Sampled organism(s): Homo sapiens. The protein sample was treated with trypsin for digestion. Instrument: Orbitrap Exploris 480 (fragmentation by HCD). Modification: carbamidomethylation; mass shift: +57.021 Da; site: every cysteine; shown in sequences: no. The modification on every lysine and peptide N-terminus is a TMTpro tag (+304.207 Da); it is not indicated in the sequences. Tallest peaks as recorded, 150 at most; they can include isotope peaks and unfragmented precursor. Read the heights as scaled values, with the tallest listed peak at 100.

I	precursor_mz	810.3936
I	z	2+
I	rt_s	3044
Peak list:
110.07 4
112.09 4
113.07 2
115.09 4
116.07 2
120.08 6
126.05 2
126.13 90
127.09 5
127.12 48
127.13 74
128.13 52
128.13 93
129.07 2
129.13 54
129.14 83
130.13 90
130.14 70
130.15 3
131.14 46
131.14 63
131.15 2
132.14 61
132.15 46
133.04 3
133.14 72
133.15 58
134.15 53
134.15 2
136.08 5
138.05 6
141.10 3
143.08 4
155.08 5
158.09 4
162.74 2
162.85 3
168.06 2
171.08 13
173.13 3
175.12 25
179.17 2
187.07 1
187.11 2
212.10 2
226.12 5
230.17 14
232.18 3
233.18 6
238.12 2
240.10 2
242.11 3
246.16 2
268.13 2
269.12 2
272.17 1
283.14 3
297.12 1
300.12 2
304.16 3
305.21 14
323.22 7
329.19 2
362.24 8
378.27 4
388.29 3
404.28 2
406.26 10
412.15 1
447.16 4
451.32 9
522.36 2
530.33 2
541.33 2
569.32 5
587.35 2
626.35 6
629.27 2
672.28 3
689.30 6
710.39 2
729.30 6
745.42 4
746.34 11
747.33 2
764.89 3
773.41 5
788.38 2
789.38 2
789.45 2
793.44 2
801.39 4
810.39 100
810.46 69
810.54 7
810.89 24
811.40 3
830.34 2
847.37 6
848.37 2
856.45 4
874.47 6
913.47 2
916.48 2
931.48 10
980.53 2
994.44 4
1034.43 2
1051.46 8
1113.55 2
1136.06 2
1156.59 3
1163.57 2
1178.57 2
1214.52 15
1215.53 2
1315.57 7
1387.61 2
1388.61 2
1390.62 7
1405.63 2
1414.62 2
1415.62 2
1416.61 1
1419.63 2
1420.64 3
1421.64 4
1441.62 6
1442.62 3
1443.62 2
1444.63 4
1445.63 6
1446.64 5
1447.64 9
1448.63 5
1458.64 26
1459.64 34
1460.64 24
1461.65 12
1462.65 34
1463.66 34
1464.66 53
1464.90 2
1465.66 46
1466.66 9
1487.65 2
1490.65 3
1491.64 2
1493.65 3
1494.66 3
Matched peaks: precursor^2 = 810.39; reporter = 128.13; reporter = 126.13; reporter = 130.13; reporter = 129.14; reporter = 127.13; reporter = 133.14; reporter = 130.14; reporter = 131.14; reporter = 132.14; reporter = 133.15; reporter = 129.13; reporter = 134.15; reporter = 128.13; reporter = 127.12; reporter = 131.14; reporter = 132.15; y1 = 175.12; precursor^2+i = 810.89; y10 = 1214.52; cleaved tag = 305.21; b1 = 406.26; b6 = 931.48; y9 = 1051.46; y5 = 689.30; y6-NH3 = 729.30; imm F = 120.08; y7 = 847.37; b3 = 626.35; b5 = 874.47; imm Y = 136.08; b4 = 773.41; b2 = 569.32; b5-H2O = 856.45; y3-NH3 = 447.16; y8 = 994.44; a1 = 378.27; precursor-H2O^2 = 801.39; a4 = 745.42; y1-NH3 = 158.09; imm R-NH3 = 112.09; precursor^2+2i = 811.40; b8 = 1156.59; y2 = 304.16; y5-NH3 = 672.28; int. GPQ = 283.14; reporter = 130.15; imm C(cam) = 133.04; reporter = 131.15; reporter = 134.15; y7+i = 848.37; y7-NH3 = 830.34; y10+i = 1215.53; y9-NH3 = 1034.43; b6-H2O = 913.47; a2 = 541.33
Peptide call: TYGFTGPQCER (99%)
Calculated monoisotopic mass: 1618.7734 Da
Intensity explained: 69%
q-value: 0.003
Peptide ends: one end was not made by the enzyme
Order not fixed by the main ion series: P7-Q8